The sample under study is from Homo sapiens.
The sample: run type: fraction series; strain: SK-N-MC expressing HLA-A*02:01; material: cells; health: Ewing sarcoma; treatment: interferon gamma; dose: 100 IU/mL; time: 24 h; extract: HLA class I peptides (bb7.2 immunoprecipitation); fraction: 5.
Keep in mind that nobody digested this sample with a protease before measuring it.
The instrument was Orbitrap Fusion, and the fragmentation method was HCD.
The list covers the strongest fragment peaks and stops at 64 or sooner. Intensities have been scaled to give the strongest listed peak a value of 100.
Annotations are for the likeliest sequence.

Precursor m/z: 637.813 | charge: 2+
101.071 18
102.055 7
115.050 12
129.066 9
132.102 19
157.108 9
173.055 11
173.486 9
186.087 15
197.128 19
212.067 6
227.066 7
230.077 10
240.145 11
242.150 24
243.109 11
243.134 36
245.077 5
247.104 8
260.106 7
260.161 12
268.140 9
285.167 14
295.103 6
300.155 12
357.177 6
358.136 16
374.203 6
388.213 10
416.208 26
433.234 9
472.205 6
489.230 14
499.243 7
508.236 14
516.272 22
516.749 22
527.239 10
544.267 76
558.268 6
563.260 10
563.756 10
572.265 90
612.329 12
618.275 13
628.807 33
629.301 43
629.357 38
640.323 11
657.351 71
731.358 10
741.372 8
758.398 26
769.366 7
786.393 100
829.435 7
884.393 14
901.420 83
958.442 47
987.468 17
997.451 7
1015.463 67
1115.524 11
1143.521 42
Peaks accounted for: 786.39 = b6; 572.27 = b10++; 901.42 = b7; 544.27 = b4; 657.35 = b5; 1015.46 = b9; 958.44 = b8; 629.30 = prec-NH3++; 1143.52 = b10; 629.36 = a5; 243.13 = y2-NH3; 628.81 = prec-H2O++; 416.21 = b3; 758.40 = a6; 242.15 = y2-H2O; 516.27 = a4; 132.10 = y1; 101.07 = Q immonium; 987.47 = a9; 358.14 = internal-DGGQ; 186.09 = internal-GQ; 489.23 = y5; 508.24 = b9++; 884.39 = b7-NH3; 285.17 = b2; 618.28 = y6; 300.16 = y3-NH3; 260.16 = y2; 115.05 = internal-GG; 1115.52 = a10; 640.32 = b5-NH3; 243.11 = internal-GGQ; 173.06 = internal-DG; 230.08 = internal-DGG; 563.76 = b10-NH3++; 527.24 = b4-NH3; 563.26 = b10-H2O++; 388.21 = a3; 731.36 = y7; 268.14 = b2-NH3; 227.07 = internal-ED-H2O; 102.06 = E immonium; 997.45 = b9-H2O; 769.37 = b6-NH3; 260.11 = internal-QM; 374.20 = y4; 357.18 = y4-NH3; 472.21 = y5-NH3; 245.08 = internal-ED
Proposed peptide: RQMQLEDGGQL 0.99
Modified residues: none | Calculated monoisotopic mass: 1273.6085 Da | Explained intensity: 89% | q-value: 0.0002 | Source protein: Ribosome biogenesis protein SLX9 homolog (SLX9, Q9NSI2) | Residues: 220-230 | Taxon: Homo sapiens